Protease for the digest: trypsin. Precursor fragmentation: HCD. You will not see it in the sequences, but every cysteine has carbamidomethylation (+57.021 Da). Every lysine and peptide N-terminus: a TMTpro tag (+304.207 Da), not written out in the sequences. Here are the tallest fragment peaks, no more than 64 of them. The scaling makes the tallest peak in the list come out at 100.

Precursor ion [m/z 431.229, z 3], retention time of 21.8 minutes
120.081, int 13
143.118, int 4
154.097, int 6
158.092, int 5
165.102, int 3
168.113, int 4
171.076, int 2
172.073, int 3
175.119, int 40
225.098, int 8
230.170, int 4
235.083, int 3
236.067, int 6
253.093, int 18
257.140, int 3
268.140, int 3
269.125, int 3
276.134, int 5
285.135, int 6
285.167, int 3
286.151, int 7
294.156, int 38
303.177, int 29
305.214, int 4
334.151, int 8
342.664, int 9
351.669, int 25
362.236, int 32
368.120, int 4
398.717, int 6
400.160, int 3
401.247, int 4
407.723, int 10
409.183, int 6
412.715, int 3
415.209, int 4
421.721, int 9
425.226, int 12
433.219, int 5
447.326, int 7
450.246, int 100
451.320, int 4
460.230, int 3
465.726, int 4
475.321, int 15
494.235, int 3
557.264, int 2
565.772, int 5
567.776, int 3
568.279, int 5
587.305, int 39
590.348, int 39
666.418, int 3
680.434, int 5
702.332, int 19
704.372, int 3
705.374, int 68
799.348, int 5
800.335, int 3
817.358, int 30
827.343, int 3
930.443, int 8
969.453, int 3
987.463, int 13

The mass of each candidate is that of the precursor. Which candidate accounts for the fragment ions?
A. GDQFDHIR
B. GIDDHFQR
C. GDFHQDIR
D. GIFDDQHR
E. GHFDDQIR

Choice B (GIDDHFQR). Matched b and y fragment ions: 4 for A, 16 for B, 4 for C, 7 for D and 4 for E.

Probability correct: 99%
Annotation:
mz,ion
120.081,F immonium
158.092,y1-NH3
175.119,y1
225.098,internal DH-CO
253.093,internal DH
257.140,internal HF-CO
276.134,internal FQ
285.135,internal HF
285.167,y2-H2O
286.151,y2-NH3
294.156,y4^2
303.177,y2
305.214,cleaved tag
342.664,y5-H2O^2
351.669,y5^2
362.236,b1
368.120,internal DDH
400.160,internal DHF
409.183,y6^2
412.715,b5-H2O^2
421.721,b5^2
425.226,precursor-H2O^3
433.219,y3-NH3
447.326,a2
450.246,y3
465.726,y7^2
475.321,b2
587.305,y4
590.348,b3
702.332,y5
705.374,b4
799.348,y6-H2O
800.335,y6-NH3
817.358,y6
930.443,y7